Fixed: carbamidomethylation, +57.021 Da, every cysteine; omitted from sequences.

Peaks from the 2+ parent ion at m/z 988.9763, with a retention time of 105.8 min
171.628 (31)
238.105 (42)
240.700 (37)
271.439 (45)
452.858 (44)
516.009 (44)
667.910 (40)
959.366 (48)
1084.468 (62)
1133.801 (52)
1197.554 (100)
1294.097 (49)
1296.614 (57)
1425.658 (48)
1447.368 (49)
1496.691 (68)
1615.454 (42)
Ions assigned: 1084.468 y9, 1197.554 y10, 1296.614 y11, 1425.658 y12, 1496.691 y13
Likeliest peptide: LGFYAEVLFDTCGITDR [90%]
Modifications: only the fixed ones
Formula: C89H133N21O28S
Calculated monoisotopic mass: 1975.9350 Da
Cleavages seen: 5 of 16
Protein's organism: Homo sapiens
Measured neutral mass: 1975.938 Da

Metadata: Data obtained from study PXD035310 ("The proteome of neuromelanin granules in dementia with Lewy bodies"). Origin (species): Homo sapiens. The protease used was trypsin. Acquired on Orbitrap Fusion Lumos with HCD.